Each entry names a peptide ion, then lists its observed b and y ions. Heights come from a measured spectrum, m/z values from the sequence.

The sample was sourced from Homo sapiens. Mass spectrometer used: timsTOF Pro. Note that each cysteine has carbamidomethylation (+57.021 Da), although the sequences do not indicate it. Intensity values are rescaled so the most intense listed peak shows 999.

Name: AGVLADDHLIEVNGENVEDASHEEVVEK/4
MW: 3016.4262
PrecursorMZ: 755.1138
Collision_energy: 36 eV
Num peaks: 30
341.218 497 b4+
375.224 745 y3+
474.292 999 y4+
514.256 768 y9++
567.793 480 b11++
571.770 423 y10++
603.335 209 y5+
636.291 615 y11++
685.825 604 y12++
732.377 485 y6+
742.847 519 y13++
779.368 367 b8+
807.368 547 y14++
835.879 395 y15++
869.436 711 y7+
892.452 694 b9+
892.900 491 y16++
942.435 480 y17++
956.468 491 y8+
1005.536 773 b10+
1006.956 649 y18++
1027.505 418 y9+
1063.498 937 y19++
1120.040 401 y20++
1134.579 322 b11+
1142.532 531 y10+
1143.535 999 b22++
1271.575 310 y11+
1272.578 277 b24++
1370.643 147 y12+

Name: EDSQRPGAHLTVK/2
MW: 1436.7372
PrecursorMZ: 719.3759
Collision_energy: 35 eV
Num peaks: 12
246.181 762 y2+
347.229 564 y3+
460.313 862 y4+
597.372 290 y5+
616.269 999 b5+
822.483 785 y8+
841.380 595 b8+
978.439 587 b9+
978.584 305 y9+
1091.523 236 b10+
1192.571 503 b11+
1193.675 602 y11+

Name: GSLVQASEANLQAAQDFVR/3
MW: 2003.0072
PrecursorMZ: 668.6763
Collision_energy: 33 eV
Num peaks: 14
258.145 700 b3+
421.256 924 y3+
536.283 681 y4+
556.309 999 b6+
581.304 728 y10++
643.341 821 b7+
664.341 570 y5+
735.378 831 y6+
806.416 924 y7+
843.421 719 b9+
934.474 812 y8+
957.464 467 b10+
1047.558 551 y9+
1070.548 514 b11+

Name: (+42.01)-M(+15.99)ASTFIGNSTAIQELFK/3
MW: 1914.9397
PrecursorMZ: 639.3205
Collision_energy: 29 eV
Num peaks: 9
294.181 621 y2+
407.265 486 y3+
536.308 783 y4+
604.320 999 y11++
664.366 819 y5+
777.451 540 y6+
828.436 837 y15++
848.488 468 y7+
949.535 711 y8+

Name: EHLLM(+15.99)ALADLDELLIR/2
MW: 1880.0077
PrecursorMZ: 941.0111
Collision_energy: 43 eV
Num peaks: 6
267.109 999 b2+
380.193 481 b3+
758.441 463 y6+
1057.589 500 y9+
1238.609 536 b11+
1388.745 173 y12+

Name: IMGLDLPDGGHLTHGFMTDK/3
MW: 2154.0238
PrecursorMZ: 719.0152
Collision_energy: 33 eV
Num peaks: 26
245.132 496 b2+
262.140 860 y2+
302.153 265 b3+
363.187 232 y3+
415.237 522 b4+
494.228 695 y4+
530.264 979 b5+
553.769 357 b11++
593.787 503 y10++
641.296 344 y5+
643.348 767 b6+
650.809 860 y12++
698.318 410 y6+
708.322 661 y13++
756.849 774 y14++
757.875 999 b15++
813.391 549 y15++
835.377 364 y7+
870.904 695 y16++
927.446 701 y17++
936.424 748 y8+
955.957 913 y18++
1021.477 695 y19++
1049.508 179 y9+
1415.637 185 y13+
1512.690 291 y14+